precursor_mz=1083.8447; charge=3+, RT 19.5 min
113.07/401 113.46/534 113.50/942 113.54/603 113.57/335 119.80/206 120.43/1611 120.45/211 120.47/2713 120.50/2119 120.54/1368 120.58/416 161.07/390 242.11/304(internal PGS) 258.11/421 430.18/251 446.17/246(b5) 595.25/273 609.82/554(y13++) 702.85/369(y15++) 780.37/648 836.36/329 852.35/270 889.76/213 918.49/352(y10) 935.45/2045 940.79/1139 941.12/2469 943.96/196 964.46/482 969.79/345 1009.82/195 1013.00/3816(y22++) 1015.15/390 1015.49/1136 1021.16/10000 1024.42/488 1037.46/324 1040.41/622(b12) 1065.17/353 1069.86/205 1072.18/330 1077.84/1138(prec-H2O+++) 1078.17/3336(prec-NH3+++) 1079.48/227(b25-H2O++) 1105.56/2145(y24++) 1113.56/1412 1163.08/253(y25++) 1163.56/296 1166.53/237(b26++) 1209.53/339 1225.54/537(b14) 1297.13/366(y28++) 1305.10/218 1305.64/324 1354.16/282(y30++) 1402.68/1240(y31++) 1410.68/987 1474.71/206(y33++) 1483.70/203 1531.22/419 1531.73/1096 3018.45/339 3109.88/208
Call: GM[Oxidation]PGSPGGPGNDGKPGPPGSQGESGRPGPPGPSGPR
Confidence in the match: moderate, 80%
Close rivals: GMP[Oxidation]GSPGGPGNDGKPGPPGSQGESGRPGPPGPSGPR (very weak, 5%)
Protein's organism: Mus musculus

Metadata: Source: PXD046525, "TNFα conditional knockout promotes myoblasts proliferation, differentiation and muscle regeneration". The sample was obtained from Mus musculus. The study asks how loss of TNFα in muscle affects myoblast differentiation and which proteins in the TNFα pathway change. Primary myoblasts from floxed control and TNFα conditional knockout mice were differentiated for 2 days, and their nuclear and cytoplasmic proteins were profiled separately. The sample: material: primary myoblasts; genotype: floxed control (Tnf flox); time: 2 days differentiation; extract: nuclear protein fraction. The protease used was trypsin. These are HCD spectra acquired on Orbitrap Exploris 480.